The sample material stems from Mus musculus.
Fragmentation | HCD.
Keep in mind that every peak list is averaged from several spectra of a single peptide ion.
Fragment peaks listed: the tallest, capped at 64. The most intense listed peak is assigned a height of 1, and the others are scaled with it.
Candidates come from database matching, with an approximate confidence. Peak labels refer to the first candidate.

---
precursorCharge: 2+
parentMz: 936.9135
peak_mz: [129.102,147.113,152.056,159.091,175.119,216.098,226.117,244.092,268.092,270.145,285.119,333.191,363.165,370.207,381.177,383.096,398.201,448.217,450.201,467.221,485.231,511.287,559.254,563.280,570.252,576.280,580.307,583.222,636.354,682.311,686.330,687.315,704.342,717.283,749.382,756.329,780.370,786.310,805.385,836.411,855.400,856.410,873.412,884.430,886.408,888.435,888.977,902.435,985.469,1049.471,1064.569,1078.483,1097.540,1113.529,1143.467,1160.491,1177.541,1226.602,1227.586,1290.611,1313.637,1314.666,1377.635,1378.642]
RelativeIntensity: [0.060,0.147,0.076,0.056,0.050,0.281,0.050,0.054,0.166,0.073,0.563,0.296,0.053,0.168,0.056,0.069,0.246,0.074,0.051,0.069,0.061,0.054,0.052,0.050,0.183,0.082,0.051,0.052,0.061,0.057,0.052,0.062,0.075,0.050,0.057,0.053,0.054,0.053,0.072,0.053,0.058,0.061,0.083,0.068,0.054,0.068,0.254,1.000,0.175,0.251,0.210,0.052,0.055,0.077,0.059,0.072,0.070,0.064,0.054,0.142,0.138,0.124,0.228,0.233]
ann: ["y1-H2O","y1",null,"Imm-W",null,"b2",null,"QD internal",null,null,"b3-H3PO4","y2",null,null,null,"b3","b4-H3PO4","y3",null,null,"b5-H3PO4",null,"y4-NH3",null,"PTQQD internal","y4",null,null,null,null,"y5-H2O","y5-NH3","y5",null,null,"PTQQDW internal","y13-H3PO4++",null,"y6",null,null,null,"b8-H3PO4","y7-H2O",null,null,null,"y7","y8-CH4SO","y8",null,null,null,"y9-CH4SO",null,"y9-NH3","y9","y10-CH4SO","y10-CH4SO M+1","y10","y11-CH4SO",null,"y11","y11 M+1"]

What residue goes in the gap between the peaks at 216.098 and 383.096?
A difference of 166.998 is observed; it matches serine (S) with phosphorylation, residue mass 166.998.

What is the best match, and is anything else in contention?
SQS[Phospho]LSLQM[Oxidation]PTQQDWK 98%

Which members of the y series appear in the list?
y1, y2, y3, y4, y5, y6, y7, y8, y9, y10 and y11.

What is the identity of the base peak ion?
The identity of the m/z 902.435 peak is y7: the last 7 residues (PTQQDWK), charge 1+.

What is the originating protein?
AMP deaminase 3 (Ampd3, O08739), residues 83 to 97.

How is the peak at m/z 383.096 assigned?
What appears at m/z 383.096 is b3, namely the first 3 residues (SQS), charge 1+.